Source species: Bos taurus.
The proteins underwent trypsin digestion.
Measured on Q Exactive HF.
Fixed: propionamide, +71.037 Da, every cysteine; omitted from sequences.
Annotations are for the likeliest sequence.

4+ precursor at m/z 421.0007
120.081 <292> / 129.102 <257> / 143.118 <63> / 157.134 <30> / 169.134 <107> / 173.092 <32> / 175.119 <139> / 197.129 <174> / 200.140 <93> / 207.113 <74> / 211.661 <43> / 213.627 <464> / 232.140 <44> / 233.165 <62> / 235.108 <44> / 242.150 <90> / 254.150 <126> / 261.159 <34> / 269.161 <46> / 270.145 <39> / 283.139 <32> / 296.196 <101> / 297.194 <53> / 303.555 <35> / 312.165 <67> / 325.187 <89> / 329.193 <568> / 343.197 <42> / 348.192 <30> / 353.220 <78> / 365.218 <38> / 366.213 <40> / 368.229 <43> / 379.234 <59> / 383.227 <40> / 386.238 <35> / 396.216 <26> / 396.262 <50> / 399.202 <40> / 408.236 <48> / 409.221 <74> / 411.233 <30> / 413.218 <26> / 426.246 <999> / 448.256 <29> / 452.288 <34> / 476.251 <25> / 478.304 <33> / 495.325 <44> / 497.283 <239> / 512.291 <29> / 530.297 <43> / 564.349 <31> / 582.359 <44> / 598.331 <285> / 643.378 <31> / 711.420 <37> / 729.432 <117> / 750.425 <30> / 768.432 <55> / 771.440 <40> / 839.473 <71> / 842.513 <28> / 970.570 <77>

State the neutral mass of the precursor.
The calculation (m/z − 1.00728) × 4 returns 1679.974 Da.

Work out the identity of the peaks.
120.081 -> immonium F | 169.134 -> internal-PV-CO | 173.092 -> internal-TA | 175.119 -> y1 | 197.129 -> internal-PV | 200.140 -> b2 | 207.113 -> internal-SF-CO | 213.627 -> y4^2+ | 232.140 -> y2 | 233.165 -> internal-FI-CO | 235.108 -> internal-SF | 242.150 -> internal-IAG | 261.159 -> internal-FI | 270.145 -> internal-TAP | 296.196 -> internal-PVV | 297.194 -> b3 | 312.165 -> y3-NH3 | 329.193 -> y3 | 343.197 -> internal-AGLT | 348.192 -> internal-SFI | 365.218 -> b7^2+ | 379.234 -> b4-NH3 | 383.227 -> internal-PVVS | 396.262 -> b4 | 408.236 -> y4-H2O | 409.221 -> y4-NH3 | 411.233 -> y9-H2O^2+ | 426.246 -> y4 | 478.304 -> b5-NH3 | 495.325 -> b5 | 497.283 -> y5 | 530.297 -> internal-PVVSF | 564.349 -> b6-H2O | 582.359 -> b6 | 598.331 -> y6 | 643.378 -> internal-PVVSFI | 711.420 -> y7 | 729.432 -> b7 | 750.425 -> y8-H2O | 768.432 -> y8 | 839.473 -> y9 | 842.513 -> b8 | 970.570 -> b10

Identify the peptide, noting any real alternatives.
AKPVVSFIAGLTAPPGR (0.99)